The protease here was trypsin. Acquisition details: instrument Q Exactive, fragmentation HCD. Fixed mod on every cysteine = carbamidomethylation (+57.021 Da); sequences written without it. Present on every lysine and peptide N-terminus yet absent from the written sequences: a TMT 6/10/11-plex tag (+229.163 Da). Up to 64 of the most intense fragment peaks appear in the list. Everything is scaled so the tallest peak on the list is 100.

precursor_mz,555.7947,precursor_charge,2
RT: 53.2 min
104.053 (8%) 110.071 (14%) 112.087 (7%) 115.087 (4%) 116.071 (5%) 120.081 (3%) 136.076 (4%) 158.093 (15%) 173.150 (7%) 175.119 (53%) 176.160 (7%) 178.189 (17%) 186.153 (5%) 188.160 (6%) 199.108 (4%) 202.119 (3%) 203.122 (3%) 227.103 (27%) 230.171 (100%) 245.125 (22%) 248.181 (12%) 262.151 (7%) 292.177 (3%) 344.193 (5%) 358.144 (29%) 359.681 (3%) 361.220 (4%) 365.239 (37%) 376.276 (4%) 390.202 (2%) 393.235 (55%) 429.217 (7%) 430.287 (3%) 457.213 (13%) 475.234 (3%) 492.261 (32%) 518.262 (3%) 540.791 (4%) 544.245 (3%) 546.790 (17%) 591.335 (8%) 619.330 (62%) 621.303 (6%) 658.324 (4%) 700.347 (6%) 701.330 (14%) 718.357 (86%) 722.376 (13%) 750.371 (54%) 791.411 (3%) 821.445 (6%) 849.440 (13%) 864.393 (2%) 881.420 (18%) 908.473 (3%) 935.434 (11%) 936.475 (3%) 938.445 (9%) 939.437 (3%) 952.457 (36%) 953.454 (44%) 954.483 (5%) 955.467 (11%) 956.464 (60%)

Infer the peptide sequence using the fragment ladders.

A neutral mass of 1109.575 Da follows from the precursor at m/z 555.7947 with charge 2+.

y ions: C-terminus first, starting mass water plus a proton (19.018):
y1 175.119: +156.101 = R
y2 262.151: +87.032 = S
y3 361.220: +99.069 = V
y4 492.261: +131.041 = M
y5 621.303: +129.042 = E
y6 718.357: +97.054 = P
Remainder from the last y ion to MH+: 392.23 = Y with the terminal +229.16

b series | from N-terminus | start H+ (1.007):
b1 393.235: +392.228 = Y with the terminal +229.16
b3 619.330: +226.095 = a gap that fits E + P (order open)
b4 750.371: +131.041 = M
b5 849.440: +99.069 = V
b6 936.475: +87.035 = S
From the last b ion up to MH+ less water: 156.10 = R

The sequence assigned to this spectrum is YPEMVSR, and its computed mass is 1109.574 Da.

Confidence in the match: almost certain
Explained peaks:
175.119,y(1)
262.151,y(2)
361.220,y(3)
492.261,y(4)
621.303,y(5)
718.357,y(6)
359.681,y(6)^2
393.235,b(1)
619.330,b(3)
750.371,b(4)
849.440,b(5)
936.475,b(6)
158.093,y(1)-NH3
245.125,y(2)-NH3
344.193,y(3)-NH3
475.234,y(4)-NH3
700.347,y(6)-H2O
701.330,y(6)-NH3
365.239,a(1)
591.335,a(3)
722.376,a(4)
821.445,a(5)
908.473,a(6)
546.790,prec-H2O^2
199.108,internal PE-CO
227.103,internal PE
358.144,internal PEM
457.213,internal PEMV
544.245,internal PEMVS
104.053,M immonium
112.087,R-NH3 immonium
136.076,Y immonium
230.171,whole tag